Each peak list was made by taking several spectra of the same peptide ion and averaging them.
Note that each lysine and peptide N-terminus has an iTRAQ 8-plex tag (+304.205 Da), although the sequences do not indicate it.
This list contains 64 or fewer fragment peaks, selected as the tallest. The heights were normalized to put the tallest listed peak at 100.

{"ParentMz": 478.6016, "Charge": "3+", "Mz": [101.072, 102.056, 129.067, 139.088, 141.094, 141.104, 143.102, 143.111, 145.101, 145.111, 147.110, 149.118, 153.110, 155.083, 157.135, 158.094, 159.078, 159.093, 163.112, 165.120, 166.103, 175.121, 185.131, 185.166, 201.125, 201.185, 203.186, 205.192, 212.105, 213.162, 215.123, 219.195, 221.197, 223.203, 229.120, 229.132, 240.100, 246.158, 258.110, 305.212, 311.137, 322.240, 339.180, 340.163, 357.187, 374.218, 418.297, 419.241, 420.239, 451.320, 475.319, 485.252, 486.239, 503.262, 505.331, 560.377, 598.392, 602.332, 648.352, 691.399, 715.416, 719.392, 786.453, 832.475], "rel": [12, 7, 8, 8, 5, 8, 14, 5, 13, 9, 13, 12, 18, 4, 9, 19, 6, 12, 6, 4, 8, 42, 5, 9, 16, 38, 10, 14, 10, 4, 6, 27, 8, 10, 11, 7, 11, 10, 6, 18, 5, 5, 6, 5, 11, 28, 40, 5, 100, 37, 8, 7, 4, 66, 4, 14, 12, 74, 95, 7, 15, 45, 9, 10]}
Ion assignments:
175.121  y1+
246.158  y2+
374.218  y3+
503.262  y4+
602.332  y5+
715.416  y6+
786.453  y7+
420.239  b1+
648.352  b3+
719.392  b4+
832.475  b5+
158.094  y1-NH3+
229.132  y2-NH3+
357.187  y3-NH3+
485.252  y4-H2O+
486.239  y4-NH3+
505.331  a2+
691.399  a4+
157.135  int. AL-CO
185.131  int. AL
185.166  int. LV-CO
201.125  int. ID-CO
213.162  int. LV
229.120  int. ID
240.100  int. EQ-H2O
258.110  int. EQ
101.072  imm Q
102.056  imm E
305.212  cleaved tag
Best candidate: DIDALVEQAR 99%
Formula: C54[13C]7H104N17[15N]O21 | Calculated mass: 1432.7829 Da | Share of listed intensity explained: 62% | Backbone bonds with an ion: 8 of 9

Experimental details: The sample was obtained from Escherichia coli. The peptide ions were fragmented by HCD.